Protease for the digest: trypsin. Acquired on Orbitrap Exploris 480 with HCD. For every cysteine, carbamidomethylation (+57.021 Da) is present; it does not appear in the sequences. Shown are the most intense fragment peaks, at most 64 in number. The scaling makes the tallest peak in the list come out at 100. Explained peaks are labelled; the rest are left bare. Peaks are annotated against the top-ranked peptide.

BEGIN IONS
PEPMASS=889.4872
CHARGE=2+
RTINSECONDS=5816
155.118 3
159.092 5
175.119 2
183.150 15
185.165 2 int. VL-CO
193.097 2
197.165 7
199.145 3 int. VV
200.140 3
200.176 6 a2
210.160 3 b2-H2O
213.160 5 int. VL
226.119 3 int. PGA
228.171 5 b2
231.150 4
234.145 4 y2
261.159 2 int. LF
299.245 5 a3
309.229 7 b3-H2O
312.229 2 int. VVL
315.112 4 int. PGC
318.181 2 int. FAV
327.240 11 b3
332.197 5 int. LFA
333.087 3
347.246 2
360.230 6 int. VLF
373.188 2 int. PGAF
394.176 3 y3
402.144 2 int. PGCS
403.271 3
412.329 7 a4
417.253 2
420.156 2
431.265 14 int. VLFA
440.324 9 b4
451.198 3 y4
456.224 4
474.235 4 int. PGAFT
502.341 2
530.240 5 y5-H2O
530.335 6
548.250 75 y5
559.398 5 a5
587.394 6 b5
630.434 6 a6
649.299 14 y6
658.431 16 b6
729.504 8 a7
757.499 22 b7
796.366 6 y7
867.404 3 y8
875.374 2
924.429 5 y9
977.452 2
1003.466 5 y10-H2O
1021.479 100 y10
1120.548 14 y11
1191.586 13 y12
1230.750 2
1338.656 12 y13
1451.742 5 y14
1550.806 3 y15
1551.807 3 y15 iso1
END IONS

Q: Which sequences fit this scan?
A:
#1 KVVLFAVPGAFTPGCSK (prob. 0.99)